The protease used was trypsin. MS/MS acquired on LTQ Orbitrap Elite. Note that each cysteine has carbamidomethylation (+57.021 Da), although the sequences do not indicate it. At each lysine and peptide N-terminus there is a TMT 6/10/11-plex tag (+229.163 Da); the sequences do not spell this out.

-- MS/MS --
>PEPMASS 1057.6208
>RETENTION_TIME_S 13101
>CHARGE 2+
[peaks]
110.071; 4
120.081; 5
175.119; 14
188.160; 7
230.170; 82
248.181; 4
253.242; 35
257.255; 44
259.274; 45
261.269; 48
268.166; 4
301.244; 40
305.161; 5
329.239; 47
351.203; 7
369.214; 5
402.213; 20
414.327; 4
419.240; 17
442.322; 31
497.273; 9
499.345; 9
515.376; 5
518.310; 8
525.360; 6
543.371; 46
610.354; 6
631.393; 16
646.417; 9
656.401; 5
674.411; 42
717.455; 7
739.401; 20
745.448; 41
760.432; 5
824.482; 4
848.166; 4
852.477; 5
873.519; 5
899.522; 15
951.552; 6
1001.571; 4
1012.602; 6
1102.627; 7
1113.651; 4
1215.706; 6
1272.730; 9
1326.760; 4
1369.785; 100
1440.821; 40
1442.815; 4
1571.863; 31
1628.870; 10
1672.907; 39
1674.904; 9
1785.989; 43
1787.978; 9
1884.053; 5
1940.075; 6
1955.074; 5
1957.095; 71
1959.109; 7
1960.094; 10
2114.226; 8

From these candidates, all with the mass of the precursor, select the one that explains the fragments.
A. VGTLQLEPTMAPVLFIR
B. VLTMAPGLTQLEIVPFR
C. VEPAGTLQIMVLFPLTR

B

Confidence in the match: near certain
Annotation:
- 120.08: imm. F
- 175.12: y1
- 230.17: intact tag
- 268.17: int. PGL
- 301.24: a1
- 305.16: y2-NH3
- 329.24: b1
- 369.21: int. PGLT
- 402.21: y3-NH3
- 414.33: a2
- 419.24: y3
- 442.32: b2
- 497.27: int. PGLTQ
- 515.38: a3
- 518.31: y4
- 525.36: b3-H2O
- 543.37: b3
- 610.35: int. PGLTQL
- 631.39: y5
- 646.42: a4
- 656.40: b4-H2O
- 674.41: b4
- 717.46: a5
- 745.45: b5
- 760.43: y6
- 824.48: b6-H2O
- 873.52: y7
- 899.52: b7
- 1001.57: y8
- 1012.60: b8
- 1102.63: y9
- 1113.65: b9
- 1215.71: y10
- 1272.73: y11
- 1369.79: y12
- 1440.82: y13
- 1571.86: y14
- 1672.91: y15
- 1785.99: y16
- 2114.23: prec